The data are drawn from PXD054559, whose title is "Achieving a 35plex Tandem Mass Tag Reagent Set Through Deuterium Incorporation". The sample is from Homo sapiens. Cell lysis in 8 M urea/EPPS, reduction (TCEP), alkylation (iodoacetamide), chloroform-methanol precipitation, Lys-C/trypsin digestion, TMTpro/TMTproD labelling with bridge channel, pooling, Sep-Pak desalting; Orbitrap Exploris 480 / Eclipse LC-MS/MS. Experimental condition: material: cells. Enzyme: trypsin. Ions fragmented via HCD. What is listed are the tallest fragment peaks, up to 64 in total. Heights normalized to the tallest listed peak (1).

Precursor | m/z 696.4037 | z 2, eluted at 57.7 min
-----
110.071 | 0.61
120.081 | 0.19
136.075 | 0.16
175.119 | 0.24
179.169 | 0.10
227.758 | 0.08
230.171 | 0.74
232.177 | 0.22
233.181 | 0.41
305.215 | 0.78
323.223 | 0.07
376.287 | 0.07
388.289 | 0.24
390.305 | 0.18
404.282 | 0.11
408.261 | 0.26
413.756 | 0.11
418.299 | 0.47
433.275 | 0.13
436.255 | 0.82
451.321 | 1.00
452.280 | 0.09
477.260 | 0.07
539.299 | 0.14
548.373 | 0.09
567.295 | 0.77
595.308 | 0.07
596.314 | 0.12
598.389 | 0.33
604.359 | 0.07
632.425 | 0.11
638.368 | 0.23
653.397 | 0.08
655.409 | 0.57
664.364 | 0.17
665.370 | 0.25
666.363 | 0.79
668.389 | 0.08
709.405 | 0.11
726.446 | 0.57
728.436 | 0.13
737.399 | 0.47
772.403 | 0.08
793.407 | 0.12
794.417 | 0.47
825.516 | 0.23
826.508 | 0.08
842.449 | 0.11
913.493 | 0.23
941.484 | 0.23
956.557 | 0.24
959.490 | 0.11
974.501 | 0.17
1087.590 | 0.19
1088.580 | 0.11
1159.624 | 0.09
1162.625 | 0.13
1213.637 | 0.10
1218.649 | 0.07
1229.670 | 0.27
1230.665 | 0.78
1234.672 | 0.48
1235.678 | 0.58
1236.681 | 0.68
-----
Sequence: [+304.2071]-MMVAGFK[+304.2071] - confident, 99%
Elemental formula: C51[13C]14H108N10[15N]4O14S2
Calculated mass: 1390.7962 Da
Mass error: -2.4 ppm
Source protein: Heterogeneous nuclear ribonucleoprotein U (HNRNPU, Q00839)
Order not shown by the fragments: none
Ion assignments: 451.32 y_1 | 598.39 y_2 | 655.41 y_3 | 726.45 y_4 | 825.52 y_5 | 956.56 y_6 | 436.26 b_1 | 567.30 b_2 | 666.36 b_3 | 737.40 b_4 | 794.42 b_5 | 941.48 b_6 | 408.26 a_1 | 539.30 a_2 | 638.37 a_3 | 709.41 a_4 | 913.49 a_6 | 120.08 imm(F) | 305.22 intact tag